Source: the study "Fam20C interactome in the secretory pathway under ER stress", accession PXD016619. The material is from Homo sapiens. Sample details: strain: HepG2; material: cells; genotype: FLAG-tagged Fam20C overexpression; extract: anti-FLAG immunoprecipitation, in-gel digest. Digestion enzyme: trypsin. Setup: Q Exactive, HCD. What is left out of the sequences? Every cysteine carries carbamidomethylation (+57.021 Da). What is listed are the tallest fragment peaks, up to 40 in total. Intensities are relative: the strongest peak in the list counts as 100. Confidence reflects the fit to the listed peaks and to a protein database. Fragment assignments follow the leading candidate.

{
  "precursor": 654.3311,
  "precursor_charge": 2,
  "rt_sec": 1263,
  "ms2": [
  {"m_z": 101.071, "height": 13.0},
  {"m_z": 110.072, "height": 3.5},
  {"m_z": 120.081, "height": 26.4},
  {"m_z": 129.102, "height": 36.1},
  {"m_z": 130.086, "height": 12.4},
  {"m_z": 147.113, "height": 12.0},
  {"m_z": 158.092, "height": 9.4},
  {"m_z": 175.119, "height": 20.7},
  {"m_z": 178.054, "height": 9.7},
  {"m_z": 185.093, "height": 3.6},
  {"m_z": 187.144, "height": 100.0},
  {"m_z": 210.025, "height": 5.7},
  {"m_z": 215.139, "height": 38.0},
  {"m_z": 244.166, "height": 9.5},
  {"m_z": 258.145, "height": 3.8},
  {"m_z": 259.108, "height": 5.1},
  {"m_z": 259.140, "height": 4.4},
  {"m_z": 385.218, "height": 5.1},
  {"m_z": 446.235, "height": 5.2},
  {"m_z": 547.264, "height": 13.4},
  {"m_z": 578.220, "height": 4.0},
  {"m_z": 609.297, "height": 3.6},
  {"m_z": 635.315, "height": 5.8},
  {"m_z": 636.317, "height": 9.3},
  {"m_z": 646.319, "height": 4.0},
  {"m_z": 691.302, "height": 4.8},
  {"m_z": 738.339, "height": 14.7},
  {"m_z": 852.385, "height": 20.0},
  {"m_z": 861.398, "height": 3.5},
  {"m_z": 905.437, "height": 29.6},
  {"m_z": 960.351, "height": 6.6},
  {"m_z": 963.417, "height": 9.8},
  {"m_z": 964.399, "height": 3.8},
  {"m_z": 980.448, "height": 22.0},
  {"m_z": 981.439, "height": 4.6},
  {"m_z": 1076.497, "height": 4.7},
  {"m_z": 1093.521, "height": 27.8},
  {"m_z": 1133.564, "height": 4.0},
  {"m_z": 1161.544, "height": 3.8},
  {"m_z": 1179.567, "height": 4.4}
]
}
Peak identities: [(147.11, "y1"), (738.34, "y6"), (852.39, "y7"), (980.45, "y8"), (1093.52, "y9"), (547.26, "y9 2+"), (215.14, "b2"), (905.44, "b8"), (1161.54, "b10"), (129.10, "y1-H2O"), (130.09, "y1-NH3"), (258.15, "y2-NH3"), (385.22, "y3-H2O"), (963.42, "y8-NH3"), (1076.50, "y9-NH3"), (187.14, "a2"), (101.07, "Imm-Q")]
Shortlist:
- TIIQNPTDQQK + a sodium ion in place of a proton (+21.982 Da) (site open), 0.90
Protein: Proliferation-associated protein 2G4 (PA2G4, Q9UQ80)